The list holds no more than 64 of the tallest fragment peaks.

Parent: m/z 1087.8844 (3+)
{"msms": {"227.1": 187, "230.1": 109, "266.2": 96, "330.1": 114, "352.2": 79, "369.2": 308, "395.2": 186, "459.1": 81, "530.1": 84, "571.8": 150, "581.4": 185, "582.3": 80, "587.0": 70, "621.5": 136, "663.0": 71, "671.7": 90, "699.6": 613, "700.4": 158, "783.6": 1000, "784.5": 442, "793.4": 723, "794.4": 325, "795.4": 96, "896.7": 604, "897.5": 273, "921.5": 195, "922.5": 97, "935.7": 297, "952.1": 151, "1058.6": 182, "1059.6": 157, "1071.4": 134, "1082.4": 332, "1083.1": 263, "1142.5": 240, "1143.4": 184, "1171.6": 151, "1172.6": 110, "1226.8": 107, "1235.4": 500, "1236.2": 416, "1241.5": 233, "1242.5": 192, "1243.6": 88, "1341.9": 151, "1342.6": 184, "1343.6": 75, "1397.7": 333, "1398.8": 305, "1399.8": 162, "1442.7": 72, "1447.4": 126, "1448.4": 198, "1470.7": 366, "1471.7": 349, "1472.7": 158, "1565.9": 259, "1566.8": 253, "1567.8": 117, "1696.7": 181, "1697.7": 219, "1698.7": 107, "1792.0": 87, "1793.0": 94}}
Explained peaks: 230.1 is b4++, 330.1 is b3, 352.2 is y3-NH3, 369.2 is y3, 459.1 is b4, 530.1 is y9++, 571.8 is b10++, 581.4 is y5, 582.3 is y5 13C, 621.5 is b11++, 663.0 is b12-H2O++, 671.7 is b12++, 699.6 is y12++, 783.6 is y14++, 793.4 is y7, 794.4 is y7 13C, 896.7 is y16++, 921.5 is y8, 922.5 is y8 13C, 1058.6 is y9, 1071.4 is b9, 1142.5 is b10, 1143.4 is b10 13C, 1171.6 is y10, 1172.6 is y10 13C, 1235.4 is b22++, 1241.5 is b11, 1242.5 is b11 13C, 1342.6 is b12, 1343.6 is b12 13C, 1397.7 is y12 or b25++, 1442.7 is a13, 1447.4 is b26++, 1470.7 is b13, 1471.7 is b13 13C, 1565.9 is y14, 1696.7 is b15, 1697.7 is b15 13C, 1792.0 is y16, 1793.0 is y16 13C
First choice: [+42.0106]-SEAEPRETEAVTQPEPAPEIHKPDIVPPR
Assignment confidence: confident
Mods: acetylation on the N-terminus | Elemental formula: C142H225N39O49 | Calculated mass: 3260.6313 Da | Precursor mass error: +0.0 ppm | Explained intensity: 66% | Bond coverage: 15 of 28 | Measured neutral mass: 3260.631 Da | Residues the ladder does not order: S1-A3, P5-E9, P14-E15, P16-A17, P18-E19, P23-D24, I25-V26, P27-R29

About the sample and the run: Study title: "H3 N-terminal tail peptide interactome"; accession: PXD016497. Sample source (organism): Xenopus laevis. Experimental condition: material: egg extract; extract: biotinylated H3.3 N-terminal tail peptide pull-down, streptavidin beads. Proteins were subjected to digestion with trypsin. Note that the data were acquired on Orbitrap Fusion with HCD fragmentation. Fragments were measured at unit resolution, so match them within 0.5 m/z.